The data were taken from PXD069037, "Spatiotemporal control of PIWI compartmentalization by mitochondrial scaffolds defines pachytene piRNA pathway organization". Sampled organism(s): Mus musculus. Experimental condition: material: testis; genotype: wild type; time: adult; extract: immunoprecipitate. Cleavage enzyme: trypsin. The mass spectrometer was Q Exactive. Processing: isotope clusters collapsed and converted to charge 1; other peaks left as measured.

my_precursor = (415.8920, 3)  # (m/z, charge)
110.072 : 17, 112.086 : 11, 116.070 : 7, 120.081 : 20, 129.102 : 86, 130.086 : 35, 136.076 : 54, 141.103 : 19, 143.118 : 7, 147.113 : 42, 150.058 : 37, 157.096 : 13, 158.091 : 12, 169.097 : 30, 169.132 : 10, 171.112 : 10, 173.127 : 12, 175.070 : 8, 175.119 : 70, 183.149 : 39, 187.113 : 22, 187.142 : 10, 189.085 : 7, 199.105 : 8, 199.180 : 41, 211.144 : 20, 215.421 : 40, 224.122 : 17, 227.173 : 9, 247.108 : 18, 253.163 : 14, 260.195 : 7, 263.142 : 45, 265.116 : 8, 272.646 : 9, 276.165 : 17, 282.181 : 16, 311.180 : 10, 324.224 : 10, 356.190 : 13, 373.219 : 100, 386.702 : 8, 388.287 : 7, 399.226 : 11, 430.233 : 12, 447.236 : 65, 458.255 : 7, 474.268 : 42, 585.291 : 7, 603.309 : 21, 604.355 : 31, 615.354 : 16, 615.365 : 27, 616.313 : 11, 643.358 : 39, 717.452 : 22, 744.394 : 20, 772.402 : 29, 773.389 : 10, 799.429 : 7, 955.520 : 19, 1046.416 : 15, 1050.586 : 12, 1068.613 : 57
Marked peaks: {"112.086": "R-17 immonium", "158.091": "y1-17", "175.119": "y1", "386.702": "b7^2", "474.268": "y4", "585.291": "y5-18", "603.309": "y5", "643.358": "b6", "772.402": "b7"}
Best match: REAASKEDLAR
Estimated probability: 60%